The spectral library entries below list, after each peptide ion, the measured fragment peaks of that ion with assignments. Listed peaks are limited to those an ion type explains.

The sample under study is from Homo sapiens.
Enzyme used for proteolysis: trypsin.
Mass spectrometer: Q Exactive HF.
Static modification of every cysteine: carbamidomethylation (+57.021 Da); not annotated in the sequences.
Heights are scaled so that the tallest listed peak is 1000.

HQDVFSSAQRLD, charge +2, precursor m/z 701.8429
- 110.072=1000 H immonium
- 120.081=63 F immonium
- 200.104=23 internal-AQ
- 244.094=54 internal-QD
- 248.115=57 b2-H2O
- 249.099=196 b2-NH3
- 266.126=331 b2
- 343.162=47 internal-QDV
- 363.143=71 b3-H2O
- 381.153=138 b3
- 403.236=23 y3
- 452.227=56 a4
- 480.222=94 b4
- 531.290=26 y4
- 578.781=67 b10++
- 599.299=18 a5
- 602.330=42 y5
- 624.306=39 y11-H2O++
- 627.294=37 b5
- 635.327=22 b11++
- 689.362=84 y6
- 692.837=56 p-H2O++
- 776.394=210 y7
- 923.461=317 y8
- 1004.521=33 y9-H2O
- 1022.532=261 y9
- 1119.555=23 y10-H2O
- 1120.535=36 y10-NH3
- 1137.559=610 y10
- 1247.615=33 y11-H2O
- 1248.595=102 y11-NH3
- 1265.618=325 y11
Match probability: 99%

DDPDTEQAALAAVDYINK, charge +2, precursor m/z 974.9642
- 129.103=701 y1-H2O
- 130.087=146 y1-NH3
- 136.076=507 Y immonium
- 147.113=333 y1
- 185.094=211 internal-DP-CO
- 213.088=1000 internal-DP
- 242.152=157 internal-AAV
- 244.133=147 y2-NH3
- 261.158=890 y2
- 286.143=204 internal-AVD
- 296.126=428 internal-PDT-H2O
- 314.137=551 internal-PDT
- 327.205=170 internal-AALA
- 374.242=351 y3
- 443.182=278 internal-PDTE
- 537.307=408 y4
- 544.193=255 b5
- 571.236=370 internal-PDTEQ
- 642.282=201 internal-PDTEQA
- 652.338=505 y5
- 655.227=309 b6-H2O
- 673.241=214 b6
- 751.404=304 y6
- 822.443=697 y7
- 851.436=133 y16-NH3++
- 872.324=418 b8
- 893.479=882 y8
- 943.381=226 b9
- 1006.562=637 y9
- 1077.601=829 y10
- 1148.637=639 y11
- 1259.668=224 y12-NH3
- 1276.703=442 y12
- 1405.756=335 y13
- 1506.795=178 y14
Match probability: 99%